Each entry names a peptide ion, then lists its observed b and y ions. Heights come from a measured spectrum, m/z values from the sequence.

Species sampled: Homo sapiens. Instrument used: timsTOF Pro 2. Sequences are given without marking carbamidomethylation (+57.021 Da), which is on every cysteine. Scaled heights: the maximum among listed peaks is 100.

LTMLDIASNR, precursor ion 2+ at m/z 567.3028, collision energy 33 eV
(289.162 11) "y2"
(376.194 11) "y3"
(447.231 35) "y4"
(459.264 14) "b4"
(560.315 43) "y5"
(574.291 11) "b5"
(675.342 100) "y6"
(687.375 6) "b6"
(758.412 5) "b7"
(788.426 63) "y7"
(919.467 59) "y8"
(1020.514 29) "y9"

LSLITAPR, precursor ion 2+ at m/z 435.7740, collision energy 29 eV
(343.209 47) "y3"
(444.257 100) "y4"
(557.341 80) "y5"
(670.425 30) "y6"
(757.457 48) "y7"

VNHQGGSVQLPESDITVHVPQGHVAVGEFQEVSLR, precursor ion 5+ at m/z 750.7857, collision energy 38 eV
(340.659 72) "b7^2+"
(351.178 44) "b3"
(375.235 60) "y3"
(390.193 64) "b8^2+"
(454.223 87) "b9^2+"
(474.303 39) "y4"
(479.236 50) "b4"
(593.279 19) "b6"
(603.346 14) "y5"
(680.311 34) "b7"
(731.405 87) "y6"
(735.889 48) "y13^2+"
(764.399 70) "y14^2+"
(779.379 100) "b8"
(781.384 66) "b15^2+"
(876.955 69) "y16^2+"
(878.473 34) "y7"
(881.442 13) "b17^2+"
(907.438 43) "b9"
(926.489 63) "y17^2+"
(949.971 52) "b18^2+"
(995.019 56) "y18^2+"
(999.506 40) "b19^2+"
(1007.516 60) "y8"
(1020.522 66) "b10"
(1044.553 63) "y19^2+"
(1064.537 48) "y9"
(1095.077 28) "y20^2+"
(1140.572 36) "b22^2+"
(1151.619 40) "y21^2+"
(1163.605 49) "y10"
(1209.132 32) "y22^2+"
(1234.643 7) "y11"
(1252.648 66) "y23^2+"
(1333.711 23) "y12"

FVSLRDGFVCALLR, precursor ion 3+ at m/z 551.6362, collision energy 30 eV
(632.355 38) "y5"
(703.882 100) "y12^2+"
(731.423 87) "y6"
(753.417 89) "y13^2+"
(775.410 9) "b7"
(922.478 22) "b8"
(1021.547 64) "b9"
(1050.540 80) "y9"

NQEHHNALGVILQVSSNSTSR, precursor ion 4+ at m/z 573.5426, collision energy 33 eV
(243.109 36) "b2"
(363.199 13) "y3"
(380.660 2) "b6^2+"
(416.178 17) "b7^2+"
(450.231 18) "y4"
(472.720 22) "b8^2+"
(501.231 68) "b9^2+"
(550.765 52) "b10^2+"
(564.274 30) "y5"
(607.307 26) "b11^2+"
(646.269 22) "b5"
(651.306 80) "y6"
(663.849 17) "b12^2+"
(727.879 19) "b13^2+"
(738.338 100) "y7"
(760.312 15) "b6"
(766.426 13) "y15^2+"
(831.349 16) "b7"
(837.406 23) "y8"
(944.433 15) "b8"
(965.465 13) "y9"
(1001.455 20) "b9"
(1100.523 13) "b10"
(1213.607 2) "b11"
(1326.691 11) "b12"

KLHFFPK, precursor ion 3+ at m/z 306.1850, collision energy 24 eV
(244.166 100) "y2"
(338.184 92) "y5^2+"
(379.245 41) "b3"
(391.234 59) "y3"
(526.314 99) "b4"
(538.302 81) "y4"
(675.361 66) "y5"

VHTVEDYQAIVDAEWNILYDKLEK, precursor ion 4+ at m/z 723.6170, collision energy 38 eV
(283.650 100) "b5^2+"
(338.182 38) "b3"
(437.251 41) "b4"
(517.334 70) "y4"
(522.243 49) "b9^2+"
(566.293 59) "b5"
(568.322 66) "y9^2+"
(632.361 48) "y5"
(661.361 17) "y10^2+"
(681.320 95) "b6"
(761.401 68) "y12^2+"
(795.425 60) "y6"
(818.914 74) "y13^2+"
(844.384 93) "b7"
(868.449 71) "y14^2+"
(908.509 94) "y7"
(924.991 64) "y15^2+"
(960.509 65) "y16^2+"
(972.442 52) "b8"
(1021.593 54) "y8"
(1043.479 66) "b9"
(1135.636 41) "y9"
(1156.563 40) "b10"
(1521.795 13) "y12"

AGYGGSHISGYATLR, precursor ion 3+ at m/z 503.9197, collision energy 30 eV
(288.203 27) "y2"
(389.251 33) "y3"
(460.288 46) "y4"
(509.277 9) "y9^2+"
(552.793 39) "y10^2+"
(581.304 38) "y11^2+"
(609.815 50) "y12^2+"
(611.778 17) "b13^2+"
(623.351 46) "y5"
(630.263 32) "b7"
(680.373 32) "y6"
(691.347 73) "y13^2+"
(719.857 100) "y14^2+"
(767.405 86) "y7"
(830.379 26) "b9"
(880.489 59) "y8"
(1017.548 23) "y9"
(1104.580 26) "y10"
(1218.623 9) "y12"

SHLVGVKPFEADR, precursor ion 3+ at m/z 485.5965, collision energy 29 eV
(225.098 24) "b2"
(338.182 61) "b3"
(361.183 39) "y3"
(367.677 27) "y6^2+"
(431.725 32) "y7^2+"
(437.251 43) "b4"
(490.226 44) "y4"
(494.272 35) "b5"
(559.304 74) "y10^2+"
(615.846 100) "y11^2+"
(637.294 77) "y5"
(721.436 31) "b7"
(734.347 44) "y6"
(862.442 32) "y7"
(1018.532 30) "y9"